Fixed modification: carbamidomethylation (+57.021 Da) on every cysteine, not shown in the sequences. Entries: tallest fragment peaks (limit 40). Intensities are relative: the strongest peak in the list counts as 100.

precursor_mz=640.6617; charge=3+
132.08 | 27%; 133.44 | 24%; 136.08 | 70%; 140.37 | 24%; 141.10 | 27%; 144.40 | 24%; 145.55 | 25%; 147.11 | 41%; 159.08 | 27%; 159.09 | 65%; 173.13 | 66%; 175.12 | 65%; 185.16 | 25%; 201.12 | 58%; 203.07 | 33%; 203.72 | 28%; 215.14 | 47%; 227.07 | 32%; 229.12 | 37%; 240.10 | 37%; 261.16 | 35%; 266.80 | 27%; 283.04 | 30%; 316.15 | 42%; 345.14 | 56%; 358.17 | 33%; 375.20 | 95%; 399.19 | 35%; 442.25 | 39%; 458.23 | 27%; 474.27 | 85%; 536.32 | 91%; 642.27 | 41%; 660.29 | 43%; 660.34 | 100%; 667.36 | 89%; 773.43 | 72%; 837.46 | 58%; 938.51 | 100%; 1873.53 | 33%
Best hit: SDLTQDISTSVLWVNNK
Reliability: 0.99
Other possibilities: none close
Elemental formula: C83H134N22O30 | Monoisotopic mass: 1918.9636 Da | Error: -0.2 ppm | Share of listed intensity explained: 42% | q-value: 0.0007 | From protein: Glycine N-methyltransferase (GNMT, A0A671WPK4) | Position in protein: 199-215 | Neutral mass: 1918.963 Da | Order not shown by the fragments: S1-D2, T4-D6, I7-V11
Peak assignments: 147.11 (y1), 261.16 (y2), 375.20 (y3), 474.27 (y4), 660.34 (y5), 773.43 (y6), 203.07 (b2), 316.15 (b3), 660.29 (b6), 358.17 (y3-NH3), 399.19 (b4-H2O), 642.27 (b6-H2O), 345.14 (int TQD), 458.23 (int DLTQ), 159.09 (Imm-W)

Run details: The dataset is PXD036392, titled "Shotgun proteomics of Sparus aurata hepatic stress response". organism=Sparus aurata. Digestion: trypsin. Acquisition instrument: Q Exactive.